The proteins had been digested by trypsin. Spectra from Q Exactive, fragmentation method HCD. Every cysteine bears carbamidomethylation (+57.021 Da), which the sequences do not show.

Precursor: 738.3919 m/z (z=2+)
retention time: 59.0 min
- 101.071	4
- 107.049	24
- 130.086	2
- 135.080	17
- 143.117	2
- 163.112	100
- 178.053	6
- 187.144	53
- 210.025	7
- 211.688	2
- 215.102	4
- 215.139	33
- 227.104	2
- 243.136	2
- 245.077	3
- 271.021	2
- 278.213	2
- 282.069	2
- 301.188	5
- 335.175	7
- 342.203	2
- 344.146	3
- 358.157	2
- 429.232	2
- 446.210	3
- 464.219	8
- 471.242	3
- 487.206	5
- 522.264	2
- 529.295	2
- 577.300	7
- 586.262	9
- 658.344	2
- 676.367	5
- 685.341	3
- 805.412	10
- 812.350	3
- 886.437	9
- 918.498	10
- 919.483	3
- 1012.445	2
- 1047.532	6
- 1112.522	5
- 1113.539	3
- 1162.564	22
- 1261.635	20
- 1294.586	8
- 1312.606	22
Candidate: TLVDELEVIEGMK, very likely
Modifications: none; Elemental formula: C64H110N14O23S; Precursor error: +7.0 ppm; Explained intensity: 46%; Bonds covered: 9 of 12; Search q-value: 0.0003; Precursor neutral mass: 1474.769 Da; Order taken from the database: T1-L2, G11-K13
Assignments: 187.144 a2; 215.139 b2; 1162.564 y10; 1261.635 y11; 805.412 y7; 918.498 y8; 464.219 y4; 577.300 y5; 335.175 y3; 1047.532 y9; 487.206 int DELE; 676.367 y6; 215.102 int VD; 344.146 int VDE; 471.242 int ELEV; 245.077 int DE; 446.210 y4-H2O; 342.203 int LEV; 243.136 int EL; 429.232 b4; 130.086 y1-NH3